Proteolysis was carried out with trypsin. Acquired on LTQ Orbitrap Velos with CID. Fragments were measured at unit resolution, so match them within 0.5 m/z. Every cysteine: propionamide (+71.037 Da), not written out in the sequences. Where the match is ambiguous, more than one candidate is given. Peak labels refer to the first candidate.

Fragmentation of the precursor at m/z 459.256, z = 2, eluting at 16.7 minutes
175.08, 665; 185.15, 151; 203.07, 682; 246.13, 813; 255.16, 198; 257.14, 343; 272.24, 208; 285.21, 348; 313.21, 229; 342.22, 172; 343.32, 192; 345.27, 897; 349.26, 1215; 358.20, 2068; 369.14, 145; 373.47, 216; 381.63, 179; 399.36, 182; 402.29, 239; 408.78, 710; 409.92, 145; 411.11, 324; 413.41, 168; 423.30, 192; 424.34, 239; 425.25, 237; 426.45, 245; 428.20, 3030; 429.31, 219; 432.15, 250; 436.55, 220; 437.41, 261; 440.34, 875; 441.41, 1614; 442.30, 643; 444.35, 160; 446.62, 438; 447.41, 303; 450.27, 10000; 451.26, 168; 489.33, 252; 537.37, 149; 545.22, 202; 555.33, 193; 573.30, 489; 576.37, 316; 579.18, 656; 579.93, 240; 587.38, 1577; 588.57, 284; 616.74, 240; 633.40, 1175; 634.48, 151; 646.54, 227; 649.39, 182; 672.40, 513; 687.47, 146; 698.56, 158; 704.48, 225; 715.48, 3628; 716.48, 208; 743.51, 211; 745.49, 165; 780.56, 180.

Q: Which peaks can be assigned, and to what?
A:
y2 +AR	246.13
y3 +V	345.27
y5 +EL	587.38
y6 +Q	715.48
y6²⁺	358.20
y7²⁺ +T	408.78
b2 +TT	203.07
b5 +QEL	573.30
b6 +V	672.40
b7 +A	743.51
y4-H2O	440.34
y6-H2O²⁺	349.26
b3-H2O	313.21
p-H2O²⁺	450.27
y5 isotope	588.57
y6 isotope	716.48

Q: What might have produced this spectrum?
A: TTQELVAR
ID confidence: 0.99
Also possible: n/a

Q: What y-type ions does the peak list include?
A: y2, y3, y5, y6 and y7.